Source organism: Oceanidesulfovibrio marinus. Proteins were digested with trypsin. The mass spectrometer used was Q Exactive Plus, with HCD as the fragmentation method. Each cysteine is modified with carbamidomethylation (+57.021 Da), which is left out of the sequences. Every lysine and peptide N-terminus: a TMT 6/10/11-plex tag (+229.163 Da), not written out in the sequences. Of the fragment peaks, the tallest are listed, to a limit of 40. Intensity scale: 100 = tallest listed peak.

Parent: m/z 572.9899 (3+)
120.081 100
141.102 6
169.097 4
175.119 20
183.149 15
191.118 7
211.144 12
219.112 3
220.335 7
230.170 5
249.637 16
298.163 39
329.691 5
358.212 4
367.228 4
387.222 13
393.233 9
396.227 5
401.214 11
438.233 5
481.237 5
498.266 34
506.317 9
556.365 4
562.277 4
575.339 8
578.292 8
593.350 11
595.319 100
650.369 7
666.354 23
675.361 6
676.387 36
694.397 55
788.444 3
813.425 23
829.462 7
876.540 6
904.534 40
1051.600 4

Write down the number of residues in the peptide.
Length: 13 residues.

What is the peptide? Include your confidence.
YLSTPLFAPPPER
Chance of being right: 99%
Runners-up: none in contention

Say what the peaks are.
120.081 -> imm. F | 141.102 -> int(AP-CO) | 169.097 -> int(AP) | 175.119 -> y1 | 183.149 -> int(PL-CO) | 191.118 -> int(FA-CO) | 211.144 -> int(PL) | 219.112 -> int(FA) | 230.170 -> tag ion | 249.637 -> y4++ | 298.163 -> y5++ | 358.212 -> int(PLF) | 393.233 -> b1 | 401.214 -> y3 | 481.237 -> y4-NH3 | 498.266 -> y4 | 506.317 -> b2 | 575.339 -> b3-H2O | 578.292 -> y5-NH3 | 593.350 -> b3 | 595.319 -> y5 | 666.354 -> y6 | 676.387 -> b4-H2O | 694.397 -> b4 | 813.425 -> y7 | 876.540 -> a6 | 904.534 -> b6 | 1051.600 -> b7

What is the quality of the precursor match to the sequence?
The m/z calculates to 572.9889, so the error is +1.7 ppm.

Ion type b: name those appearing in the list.
b1, b2, b3, b4, b6 and b7.

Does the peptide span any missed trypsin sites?
No missed cleavages.

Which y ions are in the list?
y1, y3, y4, y5, y6 and y7.